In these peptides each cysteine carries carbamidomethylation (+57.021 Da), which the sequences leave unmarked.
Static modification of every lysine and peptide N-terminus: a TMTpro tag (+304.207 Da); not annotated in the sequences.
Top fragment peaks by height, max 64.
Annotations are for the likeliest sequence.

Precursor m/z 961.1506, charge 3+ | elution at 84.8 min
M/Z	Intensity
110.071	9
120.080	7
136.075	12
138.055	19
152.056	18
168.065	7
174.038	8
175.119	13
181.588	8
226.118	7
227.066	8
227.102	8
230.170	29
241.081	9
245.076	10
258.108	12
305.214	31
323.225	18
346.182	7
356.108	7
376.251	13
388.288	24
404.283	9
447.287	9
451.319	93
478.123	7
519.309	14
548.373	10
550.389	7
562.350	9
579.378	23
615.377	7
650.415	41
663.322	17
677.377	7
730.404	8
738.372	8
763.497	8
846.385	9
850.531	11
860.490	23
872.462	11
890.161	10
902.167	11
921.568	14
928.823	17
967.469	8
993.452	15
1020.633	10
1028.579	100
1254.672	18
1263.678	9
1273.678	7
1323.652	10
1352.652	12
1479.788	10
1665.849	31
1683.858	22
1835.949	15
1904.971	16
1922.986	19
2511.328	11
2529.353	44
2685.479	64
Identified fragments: y1 (451.32); y2 (579.38); y3 (650.42); y4 (763.50); y5 (850.53); y6 (921.57); y7 (1020.63); b1 (404.28); b2 (519.31); b5 (860.49); b9 (1352.65); y2-NH3 (562.35); b7-H3PO4 (1028.58); b9-H3PO4 (1254.67); b10-H3PO4++ (677.38); b16-H3PO4++ (967.47); cleaved tag (305.21)
Best candidate: VDNARVS[Phospho]PEVGS[Phospho]ADVASIAQK
Posterior probability: 99%
Modified residues: phosphorylation on S7 and phosphorylation on S12
Formula: C104[13C]14H201N29[15N]4O45P2
Mass error: +0.7 ppm
Explained intensity: 40%
Bond coverage: 11 of 20
Source protein: WASH complex subunit 2 (Washc2, Q6PGL7)
Neutral mass: 2880.430 Da
Residues the ladder does not order: N3-R5, V6-E9, V10-D14

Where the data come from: Sample from Mus musculus. The sample: material: chondrocytes; extract: phosphopeptide enriched (Fe-NTA); fraction: 02. The proteins underwent trypsin digestion. Spectrometer: Orbitrap Fusion Lumos.